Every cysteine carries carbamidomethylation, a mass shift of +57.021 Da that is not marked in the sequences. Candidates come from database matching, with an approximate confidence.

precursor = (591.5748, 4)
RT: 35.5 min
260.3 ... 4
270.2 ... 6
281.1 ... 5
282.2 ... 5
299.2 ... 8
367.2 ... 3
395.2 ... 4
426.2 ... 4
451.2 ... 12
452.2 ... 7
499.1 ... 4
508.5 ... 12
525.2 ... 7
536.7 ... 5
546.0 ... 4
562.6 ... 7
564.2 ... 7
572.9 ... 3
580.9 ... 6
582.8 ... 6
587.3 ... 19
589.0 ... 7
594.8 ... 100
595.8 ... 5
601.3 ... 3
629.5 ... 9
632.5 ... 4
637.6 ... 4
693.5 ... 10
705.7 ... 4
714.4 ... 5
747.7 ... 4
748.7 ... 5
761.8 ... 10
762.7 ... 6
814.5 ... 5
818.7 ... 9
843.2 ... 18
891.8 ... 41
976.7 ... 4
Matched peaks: y2 at 260.3; y4 at 525.2; y10 2+ at 580.9; y11 2+ at 637.6; y14 2+ at 814.5; y15 2+ at 843.2; y16 2+ at 891.8; y16 3+ at 594.8; y18 2+ at 976.7; b3 at 299.2; b11 2+ at 546.0; y4-NH3 at 508.5; b3-H2O at 281.1; b4-NH3 at 395.2; b5-H2O at 451.2; precursor-H2O 4+ at 587.3
Potential peptides:
1) QAVIGLPGGCHLGPRPIDQHIK (prob. 99%)
Elemental formula: C104H171N33O28S; Error: +0.4 ppm; Backbone bonds with an ion: 9 of 21; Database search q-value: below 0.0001; Protein match: UDP-N-acetylglucosamine 1-carboxyvinyltransferase 2 (murAB, P19670); Position in protein: 107-128; Protein's organism: Bacillus subtilis; Order not shown by the fragments: Q1-V3, G5-L6, G9-H11, G13-D18, Q19-H20, I21-K22

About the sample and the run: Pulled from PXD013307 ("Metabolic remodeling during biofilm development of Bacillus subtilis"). This sample is of Bacillus subtilis subsp. subtilis NCIB 3610 = ATCC 6051 = DSM 10 origin. The sample: strain: NCIB 3610; material: pellicle biofilm cells; time: 32 h. The protease used was trypsin. Fragmentation | HCD. Fragment tolerance: 0.5 m/z.